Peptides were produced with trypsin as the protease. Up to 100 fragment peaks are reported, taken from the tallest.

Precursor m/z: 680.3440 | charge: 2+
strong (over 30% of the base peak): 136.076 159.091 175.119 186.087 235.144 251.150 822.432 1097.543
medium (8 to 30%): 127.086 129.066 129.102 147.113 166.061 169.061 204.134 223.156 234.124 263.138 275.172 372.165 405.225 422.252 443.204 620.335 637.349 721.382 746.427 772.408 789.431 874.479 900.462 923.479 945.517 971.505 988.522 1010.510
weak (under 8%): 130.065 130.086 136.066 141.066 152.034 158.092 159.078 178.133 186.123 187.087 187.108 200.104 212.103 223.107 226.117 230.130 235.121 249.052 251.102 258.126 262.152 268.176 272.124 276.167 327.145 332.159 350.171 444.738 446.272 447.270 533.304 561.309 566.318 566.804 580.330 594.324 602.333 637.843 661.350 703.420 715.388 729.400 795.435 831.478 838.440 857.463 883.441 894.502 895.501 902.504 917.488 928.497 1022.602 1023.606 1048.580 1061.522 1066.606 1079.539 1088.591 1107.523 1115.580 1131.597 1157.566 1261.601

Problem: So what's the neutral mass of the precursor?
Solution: A neutral mass of 1358.673 Da follows from (m/z − 1.00728) × 2.

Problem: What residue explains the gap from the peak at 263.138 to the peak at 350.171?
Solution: The difference is 87.033, which corresponds to serine (S), residue mass 87.032.

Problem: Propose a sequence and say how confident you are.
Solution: VYSSTTTSSAVTR
Confidence: almost certain
Also possible: none found

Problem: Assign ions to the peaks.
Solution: {"y1": 175.119, "y2": 276.167, "y4": 446.272, "y5": 533.304, "y6": 620.335, "y7": 721.382, "y8": 822.432, "y9": 923.479, "y10": 1010.510, "y11": 1097.543, "b2": 263.138, "b3": 350.171, "y1-NH3": 158.092, "y11-H2O": 1079.539, "b3-H2O": 332.159, "a2": 235.144, "imm Y": 136.076}

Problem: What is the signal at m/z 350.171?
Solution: The annotation at m/z 350.171 is b3, which stands for the first 3 residues (VYS), charge 1+.

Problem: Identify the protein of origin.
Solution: Calponin-homology (CH) domain-containing protein (PTSG_04145, F2U6Q8, Salpingoeca rosetta), residues 327 to 339.

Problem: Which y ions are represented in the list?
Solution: y1, y2, y4, y5, y6, y7, y8, y9, y10 and y11.